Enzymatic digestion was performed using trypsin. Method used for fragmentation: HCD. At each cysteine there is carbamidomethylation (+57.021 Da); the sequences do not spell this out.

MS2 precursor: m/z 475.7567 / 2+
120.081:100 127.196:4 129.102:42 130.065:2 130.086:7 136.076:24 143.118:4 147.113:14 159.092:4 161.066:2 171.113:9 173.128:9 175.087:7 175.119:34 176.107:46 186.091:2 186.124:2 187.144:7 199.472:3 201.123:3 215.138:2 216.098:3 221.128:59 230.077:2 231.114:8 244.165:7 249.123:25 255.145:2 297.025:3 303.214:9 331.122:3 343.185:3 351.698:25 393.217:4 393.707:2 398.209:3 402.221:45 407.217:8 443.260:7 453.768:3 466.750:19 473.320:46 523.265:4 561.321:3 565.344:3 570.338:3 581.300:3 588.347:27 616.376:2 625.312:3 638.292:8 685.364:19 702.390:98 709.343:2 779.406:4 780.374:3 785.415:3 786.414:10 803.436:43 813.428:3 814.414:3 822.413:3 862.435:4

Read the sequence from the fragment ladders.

For precursor m/z 475.7567 and charge 2+: neutral mass 949.499 Da.

Reading the y ions from the C-terminus, with water plus a proton (19.018) as the start:
y1 175.119: +156.101 = R
y2 303.214: +128.095 = K
y4 473.320: +170.106 = a gap, perhaps A + V, or G + L/I
y5 588.347: +115.027 = D
y6 702.390: +114.043 = N
y7 803.436: +101.046 = T
From the last y ion up to MH+: 147.07 = F

So far the sequence reads FTND[170.106]KR, with masses in place of the unread parts.

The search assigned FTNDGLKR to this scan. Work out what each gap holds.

170.106 = GL (calculated 170.106)
Whole peptide: calculated 949.498 Da, measured 949.499.

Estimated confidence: very high, 99%
Fragment annotation: y1 175.119, y2 303.214, y4 473.320, y5 588.347, y6 702.390, y6 2+ 351.698, y7 803.436, y7 2+ 402.221, b2 249.123, y5-H2O 570.338, y6-NH3 685.364, y6-NH3 2+ 343.185, y7-NH3 786.414, y7-H2O 2+ 393.217, y7-NH3 2+ 393.707, b2-H2O 231.114, a2 221.128, p-H2O 2+ 466.750, int. GL-CO 143.118, int. GL 171.113, int. TN 216.098, int. ND 230.077, int. TND 331.122, F immonium 120.081